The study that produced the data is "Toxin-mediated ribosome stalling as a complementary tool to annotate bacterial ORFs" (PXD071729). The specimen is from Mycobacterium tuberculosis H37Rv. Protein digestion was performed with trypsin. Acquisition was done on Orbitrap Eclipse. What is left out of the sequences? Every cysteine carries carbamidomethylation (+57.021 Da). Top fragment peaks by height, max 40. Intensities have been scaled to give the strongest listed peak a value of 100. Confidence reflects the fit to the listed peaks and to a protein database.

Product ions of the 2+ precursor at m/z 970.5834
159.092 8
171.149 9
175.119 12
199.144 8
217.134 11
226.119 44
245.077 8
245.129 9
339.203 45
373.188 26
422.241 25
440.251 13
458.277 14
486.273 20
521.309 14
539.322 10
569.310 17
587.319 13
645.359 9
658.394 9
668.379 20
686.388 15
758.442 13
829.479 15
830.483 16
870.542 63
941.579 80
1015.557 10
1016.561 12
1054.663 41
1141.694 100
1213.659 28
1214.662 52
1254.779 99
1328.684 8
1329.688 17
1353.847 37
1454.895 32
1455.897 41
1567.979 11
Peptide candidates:
1. FPQLTVLSIAPLLASTIR, probability 99%
Modifications: none; Elemental formula: C91H154N22O24; Monoisotopic mass: 1939.1506 Da; Backbone bonds with an ion: 10 of 17; Source protein: Ribose-phosphate pyrophosphokinase (prs, P9WKE3); Organism: Mycobacterium tuberculosis
Explained peaks:
* 175.119 = y1
* 217.134 = a2
* 226.119 = internal-PQ
* 245.129 = b2
* 339.203 = internal-PQL
* 373.188 = b3
* 440.251 = internal-PQLT
* 458.277 = y4-H2O
* 486.273 = b4
* 539.322 = internal-PQLTV
* 569.310 = b5-H2O
* 587.319 = b5
* 658.394 = a6
* 668.379 = b6-H2O
* 686.388 = b6
* 870.542 = y8
* 941.579 = y9
* 1054.663 = y10
* 1141.694 = y11
* 1254.779 = y12
* 1353.847 = y13
* 1454.895 = y14
* 1455.897 = y14 iso1
* 1567.979 = y15
Probably co-isolated: VVLGSPLAGESLDEVLDPTWAIEEIVR, 3+, precursor 969.85. Ions: b2 199.144, y5 645.359, y6 758.442, y7 829.479, y8 1015.557, y10 1213.659, y11 1328.684